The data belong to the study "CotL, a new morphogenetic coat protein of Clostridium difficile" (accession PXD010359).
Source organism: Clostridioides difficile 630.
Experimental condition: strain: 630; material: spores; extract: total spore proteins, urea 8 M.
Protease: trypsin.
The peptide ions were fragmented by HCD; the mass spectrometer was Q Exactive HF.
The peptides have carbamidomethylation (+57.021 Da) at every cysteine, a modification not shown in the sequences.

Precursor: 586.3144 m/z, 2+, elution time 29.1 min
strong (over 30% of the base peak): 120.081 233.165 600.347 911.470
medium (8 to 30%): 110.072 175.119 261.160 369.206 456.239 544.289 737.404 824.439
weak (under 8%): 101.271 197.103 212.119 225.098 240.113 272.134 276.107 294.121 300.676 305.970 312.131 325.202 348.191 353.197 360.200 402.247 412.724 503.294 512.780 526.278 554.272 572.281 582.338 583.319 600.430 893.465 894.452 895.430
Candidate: FISSHPTLNR
Match confidence: 99%
Modifications: none | Explained intensity: 92% | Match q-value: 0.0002 | Protein's organism: Clostridioides difficile | Measured neutral mass: 1170.614 Da | Stretches of unproven order: L8-N9
Labelled peaks: 175.119 y1 | 402.247 y3 | 503.294 y4 | 600.347 y5 | 300.676 y5^2 | 737.404 y6 | 369.206 y6^2 | 824.439 y7 | 412.724 y7^2 | 911.470 y8 | 456.239 y8^2 | 512.780 y9^2 | 261.160 b2 | 348.191 b3 | 572.281 b5 | 272.134 y2-NH3 | 582.338 y5-H2O | 583.319 y5-NH3 | 360.200 y6-H2O^2 | 893.465 y8-H2O | 554.272 b5-H2O | 233.165 a2 | 544.289 a5 | 197.103 int SH-CO | 225.098 int SH | 294.121 int SSH-H2O | 312.131 int SSH | 110.072 imm(H) | 120.081 imm(F)